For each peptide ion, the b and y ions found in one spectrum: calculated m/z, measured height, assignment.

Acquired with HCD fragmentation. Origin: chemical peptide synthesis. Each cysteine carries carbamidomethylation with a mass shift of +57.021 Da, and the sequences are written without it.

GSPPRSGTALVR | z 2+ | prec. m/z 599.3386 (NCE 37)
• m_z 175.12; h 100; annotation y1+
• m_z 274.19; h 5; annotation y2+
• m_z 406.21; h 6; annotation b9++
• m_z 495.27; h 5; annotation b5+
• m_z 527.31; h 46; annotation y10++
• m_z 616.38; h 8; annotation y6+
• m_z 703.41; h 34; annotation y7+
• m_z 811.41; h 31; annotation b9+
• m_z 924.49; h 36; annotation b10+
• m_z 1023.56; h 20; annotation b11+

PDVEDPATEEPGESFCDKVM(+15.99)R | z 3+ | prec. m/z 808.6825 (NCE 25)
• m_z 175.12; h 10; annotation y1+
• m_z 213.09; h 73; annotation b2+
• m_z 275.16; h 7; annotation y4++
• m_z 312.16; h 41; annotation b3+
• m_z 322.15; h 3; annotation y2+
• m_z 421.22; h 4; annotation y3+
• m_z 441.20; h 35; annotation b4+
• m_z 529.74; h 12; annotation y8++
• m_z 549.32; h 7; annotation y4+
• m_z 556.22; h 100; annotation b5+
• m_z 664.34; h 3; annotation y5+
• m_z 671.30; h 33; annotation y11++
• m_z 724.31; h 11; annotation b7+
• m_z 824.38; h 6; annotation y6+
• m_z 825.36; h 12; annotation b8+
• m_z 850.87; h 11; annotation y14++
• m_z 886.38; h 8; annotation y15++
• m_z 934.91; h 85; annotation y16++
• m_z 954.41; h 9; annotation b9+
• m_z 971.44; h 4; annotation y7+
• m_z 992.42; h 20; annotation y17++
• m_z 1056.95; h 12; annotation y18++
• m_z 1058.48; h 18; annotation y8+
• m_z 1083.45; h 15; annotation b10+
• m_z 1106.48; h 10; annotation y19++
• m_z 1244.54; h 6; annotation y10+
• m_z 1341.59; h 16; annotation y11+

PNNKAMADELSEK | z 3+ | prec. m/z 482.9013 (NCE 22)
• m_z 147.11; h 18; annotation y1+
• m_z 212.10; h 11; annotation b2+
• m_z 263.14; h 11; annotation b5++
• m_z 328.66; h 20; annotation b6++
• m_z 360.67; h 4; annotation y6++
• m_z 363.19; h 19; annotation y3+
• m_z 364.18; h 15; annotation b7++
• m_z 421.69; h 26; annotation b8++
• m_z 454.24; h 11; annotation b4+
• m_z 461.71; h 11; annotation y8++
• m_z 476.27; h 24; annotation y4+
• m_z 486.22; h 24; annotation b9++
• m_z 525.28; h 6; annotation b5+
• m_z 605.31; h 32; annotation y5+
• m_z 618.30; h 33; annotation y11++
• m_z 650.80; h 6; annotation b12++
• m_z 675.32; h 100; annotation y12++
• m_z 720.34; h 52; annotation y6+
• m_z 791.38; h 55; annotation y7+
• m_z 922.42; h 21; annotation y8+
• m_z 993.46; h 12; annotation y9+

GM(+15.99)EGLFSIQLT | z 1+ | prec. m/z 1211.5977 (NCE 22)
• m_z 334.11; h 1; annotation b3+
• m_z 361.21; h 2; annotation y3+
• m_z 474.29; h 1; annotation y4+
• m_z 504.21; h 5; annotation b5+
• m_z 561.32; h 6; annotation y5+
• m_z 651.28; h 28; annotation b6+
• m_z 708.39; h 13; annotation y6+
• m_z 738.31; h 20; annotation b7+
• m_z 821.48; h 2; annotation y7+
• m_z 851.40; h 60; annotation b8+
• m_z 878.50; h 4; annotation y8+
• m_z 979.46; h 46; annotation b9+
• m_z 1007.54; h 6; annotation y9+
• m_z 1092.54; h 100; annotation b10+
• m_z 1154.58; h 1; annotation y10+

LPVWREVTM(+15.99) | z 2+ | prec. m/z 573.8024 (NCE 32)
• m_z 166.05; h 86; annotation y1+
• m_z 211.14; h 37; annotation b2+
• m_z 267.10; h 45; annotation y2+
• m_z 517.26; h 80; annotation y8++
• m_z 651.31; h 12; annotation y5+
• m_z 781.44; h 12; annotation b6+
• m_z 837.39; h 100; annotation y6+
• m_z 880.50; h 14; annotation b7+
• m_z 936.46; h 90; annotation y7+
• m_z 981.55; h 17; annotation b8+
• m_z 1033.51; h 39; annotation y8+

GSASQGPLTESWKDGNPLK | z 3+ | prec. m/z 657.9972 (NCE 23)
• m_z 145.06; h 3; annotation b2+
• m_z 147.11; h 2; annotation y1+
• m_z 216.10; h 6; annotation b3+
• m_z 303.13; h 10; annotation b4+
• m_z 357.25; h 2; annotation y3+
• m_z 386.22; h 1; annotation y7++
• m_z 431.19; h 9; annotation b5+
• m_z 488.21; h 3; annotation b6+
• m_z 522.78; h 2; annotation y9++
• m_z 528.31; h 1; annotation y5+
• m_z 587.30; h 3; annotation y10++
• m_z 637.82; h 5; annotation y11++
• m_z 643.34; h 2; annotation y6+
• m_z 694.36; h 1; annotation y12++
• m_z 698.35; h 1; annotation b8+
• m_z 742.89; h 28; annotation y13++
• m_z 771.40; h 100; annotation y14++
• m_z 835.43; h 26; annotation y15++
• m_z 878.95; h 30; annotation y16++
• m_z 913.44; h 1; annotation b18++
• m_z 914.47; h 10; annotation y17++
• m_z 928.44; h 1; annotation b10+
• m_z 957.52; h 1; annotation y8+
• m_z 1044.55; h 1; annotation y9+
• m_z 1173.59; h 1; annotation y10+
• m_z 1274.64; h 1; annotation y11+

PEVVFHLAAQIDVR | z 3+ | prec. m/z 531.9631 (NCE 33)
• m_z 175.12; h 28; annotation y1+
• m_z 195.11; h 2; annotation y3++
• m_z 227.10; h 35; annotation b2+
• m_z 274.19; h 100; annotation y2+
• m_z 326.17; h 16; annotation b3+
• m_z 355.19; h 49; annotation b6++
• m_z 389.21; h 8; annotation y3+
• m_z 411.73; h 15; annotation b7++
• m_z 425.24; h 12; annotation b4+
• m_z 443.26; h 3; annotation y8++
• m_z 447.25; h 13; annotation b8++
• m_z 482.77; h 6; annotation b9++
• m_z 502.30; h 9; annotation y4+
• m_z 511.79; h 18; annotation y9++
• m_z 546.80; h 4; annotation b10++
• m_z 572.31; h 16; annotation b5+
• m_z 585.32; h 9; annotation y10++
• m_z 603.34; h 3; annotation b11++
• m_z 630.36; h 13; annotation y5+
• m_z 634.86; h 8; annotation y11++
• m_z 660.85; h 3; annotation b12++
• m_z 684.39; h 13; annotation y12++
• m_z 701.39; h 32; annotation y6+
• m_z 709.37; h 16; annotation b6+
• m_z 748.91; h 10; annotation y13++
• m_z 772.43; h 66; annotation y7+
• m_z 822.45; h 2; annotation b7+
• m_z 885.52; h 32; annotation y8+
• m_z 964.53; h 4; annotation b9+
• m_z 1022.57; h 7; annotation y9+
• m_z 1169.64; h 4; annotation y10+

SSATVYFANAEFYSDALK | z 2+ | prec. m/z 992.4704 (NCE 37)
• m_z 147.11; h 49; annotation y1+
• m_z 175.07; h 96; annotation b2+
• m_z 246.11; h 41; annotation b3+
• m_z 260.20; h 41; annotation y2+
• m_z 331.23; h 70; annotation y3+
• m_z 347.16; h 89; annotation b4+
• m_z 446.26; h 47; annotation y4+
• m_z 533.29; h 100; annotation y5+
• m_z 696.36; h 84; annotation y6+
• m_z 843.42; h 73; annotation y7+
• m_z 972.47; h 36; annotation y8+
• m_z 1043.50; h 32; annotation y9+
• m_z 1157.55; h 37; annotation y10+
• m_z 1228.58; h 45; annotation y11+
• m_z 1375.65; h 28; annotation y12+
• m_z 1538.68; h 28; annotation b14+
• m_z 1538.72; h 28; annotation y13+